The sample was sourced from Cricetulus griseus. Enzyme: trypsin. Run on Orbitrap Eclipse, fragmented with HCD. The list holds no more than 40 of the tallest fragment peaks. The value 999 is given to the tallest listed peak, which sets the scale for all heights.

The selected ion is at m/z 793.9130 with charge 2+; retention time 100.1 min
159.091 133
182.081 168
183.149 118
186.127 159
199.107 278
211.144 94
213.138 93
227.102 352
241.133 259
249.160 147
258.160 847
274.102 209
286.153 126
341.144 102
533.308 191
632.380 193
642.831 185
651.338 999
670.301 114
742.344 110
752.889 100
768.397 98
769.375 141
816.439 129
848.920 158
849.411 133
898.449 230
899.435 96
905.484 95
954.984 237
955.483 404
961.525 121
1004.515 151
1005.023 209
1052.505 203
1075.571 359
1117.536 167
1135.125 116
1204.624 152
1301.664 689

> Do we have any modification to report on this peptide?
No modifications to list.

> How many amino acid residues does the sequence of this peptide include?
13 amino acid residues.

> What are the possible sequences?
WVPENSEIVWSIK - very strong, 99%

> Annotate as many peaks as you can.
533.308: y(4)
632.380: y(5)
961.525: y(8)
1075.571: y(9)
1204.624: y(10)
1301.664: y(11)
651.338: y(11)^2+
286.153: b(2)
642.831: y(11)-NH3^2+
258.160: a(2)
199.107: PE-CO internal
227.102: PE internal
341.144: PEN internal
670.301: PENSEI internal
159.091: immonium W

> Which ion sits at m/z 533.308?
You are looking at y(4) at m/z 533.308, which corresponds to the last 4 residues (WSIK), charge 1+.

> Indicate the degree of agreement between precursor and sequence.
Computed m/z 793.9143, giving -1.6 ppm error.